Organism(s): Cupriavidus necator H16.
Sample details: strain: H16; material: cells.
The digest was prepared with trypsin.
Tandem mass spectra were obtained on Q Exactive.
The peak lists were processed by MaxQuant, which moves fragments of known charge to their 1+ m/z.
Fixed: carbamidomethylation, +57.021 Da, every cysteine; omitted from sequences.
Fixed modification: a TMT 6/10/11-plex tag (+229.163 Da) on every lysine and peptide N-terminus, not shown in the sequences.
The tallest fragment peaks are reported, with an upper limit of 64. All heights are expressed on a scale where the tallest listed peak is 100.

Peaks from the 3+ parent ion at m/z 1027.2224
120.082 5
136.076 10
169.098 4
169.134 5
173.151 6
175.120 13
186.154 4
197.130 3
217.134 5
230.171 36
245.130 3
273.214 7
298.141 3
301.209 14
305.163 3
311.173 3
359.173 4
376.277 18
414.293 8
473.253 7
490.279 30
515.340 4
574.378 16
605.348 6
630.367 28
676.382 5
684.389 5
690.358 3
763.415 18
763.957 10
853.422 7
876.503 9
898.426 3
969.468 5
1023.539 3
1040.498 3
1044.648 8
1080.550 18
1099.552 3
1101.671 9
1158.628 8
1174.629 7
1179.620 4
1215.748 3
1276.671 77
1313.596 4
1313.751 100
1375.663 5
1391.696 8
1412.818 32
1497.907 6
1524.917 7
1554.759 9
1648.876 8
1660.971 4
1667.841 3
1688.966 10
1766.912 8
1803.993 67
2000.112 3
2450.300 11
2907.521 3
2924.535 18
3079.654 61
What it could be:
  ALTDGKGPDVIYDPVGGIYAEPAFR (confidence 99%)
Chemical formula: C136[13C]8H221N31[15N]2O41; Mass error: +0.7 ppm; Share of listed intensity explained: 76%; Backbone bonds with an ion: 17 of 24; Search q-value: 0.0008; From protein: NADPH:quinone oxidoreductase (H16_A2377, Q0K949); Precursor neutral mass: 3078.645 Da; Residues the ladder does not order: G5-K6, P8-D9, G16-I18, A20-E21, P22-F24
Matched peaks: 175.120 = y1+; 490.279 = y4+; 690.358 = y6+; 853.422 = y7+; 1080.550 = y10+; 1179.620 = y11+; 1276.671 = y12+; 1391.696 = y13+; 1554.759 = y14+; 1667.841 = y15+; 1766.912 = y16+; 2450.300 = y21+; 301.209 = b1+; 414.293 = b2+; 515.340 = b3+; 630.367 = b4+; 1044.648 = b6+; 1101.671 = b7+; 1313.751 = b9+; 1412.818 = b10+; 1688.966 = b12+; 1803.993 = b13+; 2000.112 = b15+; 305.163 = y2-NH3+; 473.253 = y4-NH3+; 273.214 = a1+; 1660.971 = a12+; 3079.654 = precursor+; 169.098 = int. PA; 169.134 = int. PV-CO; 197.130 = int. PV; 298.141 = int. AEP; 311.173 = int. PVGG; 120.082 = F immonium; 136.076 = Y immonium; 230.171 = cleaved tag